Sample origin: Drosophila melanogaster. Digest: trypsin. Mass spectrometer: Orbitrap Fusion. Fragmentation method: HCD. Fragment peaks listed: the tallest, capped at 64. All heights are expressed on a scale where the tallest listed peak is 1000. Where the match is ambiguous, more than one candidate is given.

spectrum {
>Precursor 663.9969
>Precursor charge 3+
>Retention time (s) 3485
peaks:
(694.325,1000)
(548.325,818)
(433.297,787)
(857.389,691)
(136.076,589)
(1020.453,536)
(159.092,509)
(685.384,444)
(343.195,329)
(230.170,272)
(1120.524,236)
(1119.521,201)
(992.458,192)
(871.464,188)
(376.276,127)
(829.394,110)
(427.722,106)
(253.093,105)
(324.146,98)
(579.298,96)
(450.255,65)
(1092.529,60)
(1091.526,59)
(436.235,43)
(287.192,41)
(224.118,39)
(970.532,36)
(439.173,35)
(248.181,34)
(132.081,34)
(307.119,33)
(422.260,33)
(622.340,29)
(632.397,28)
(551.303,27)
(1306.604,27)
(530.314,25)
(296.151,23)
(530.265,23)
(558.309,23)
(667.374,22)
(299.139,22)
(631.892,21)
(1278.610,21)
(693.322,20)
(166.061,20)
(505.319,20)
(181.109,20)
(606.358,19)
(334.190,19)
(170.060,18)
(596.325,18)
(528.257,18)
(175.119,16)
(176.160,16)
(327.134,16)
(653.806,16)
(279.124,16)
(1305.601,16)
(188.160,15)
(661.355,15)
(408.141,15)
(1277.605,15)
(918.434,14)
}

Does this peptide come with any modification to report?
Yes. Reportable: a TMT 6/10/11-plex tag on the N-terminus and a TMT 6/10/11-plex tag on K12.

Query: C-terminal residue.
The residue is lysine (K).

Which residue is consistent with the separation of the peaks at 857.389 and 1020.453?
The spacing of 163.064 matches tyrosine (Y), whose residue mass is 163.063.

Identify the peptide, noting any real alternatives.
(tmt)-GYEDYYVWHDGK(tmt)
Confidence: 0.99
Next best: -

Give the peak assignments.
imm Y	136.08
imm W	159.09
whole tag	230.17
internal-HD	253.09
b1	287.19
internal-WH-28	296.15
internal-YY-28	299.14
internal-WH	324.15
internal-YY	327.13
y4-18(2+)	334.19
y4(2+)	343.20
y1	376.28
internal-YED	408.14
a2	422.26
y5-17(2+)	427.72
y2	433.30
y5(2+)	436.24
internal-WHD	439.17
b2	450.26
y3-18	530.31
y3	548.33
a3	551.30
b3	579.30
y4-18	667.37
y4	685.38
b4	694.33
a5	829.39
b5	857.39
y5	871.46
y6	970.53
a6	992.46
b6	1020.45
a7	1091.53
a7 isotope	1092.53
b7	1119.52
b7 isotope	1120.52
a8	1277.61
a8 isotope	1278.61
b8	1305.60

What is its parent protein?
alpha-glucosidase (CG8690-RA, E0R939), residues 157 to 168; it is shared, with other genes numbering 1.

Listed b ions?
b1, b2, b3, b4, b5, b6, b7 and b8.

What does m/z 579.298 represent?
What appears at m/z 579.298 is b3, namely the first 3 residues (GYE), charge 1+.

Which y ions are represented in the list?
y1, y2, y3, y4, y5 and y6.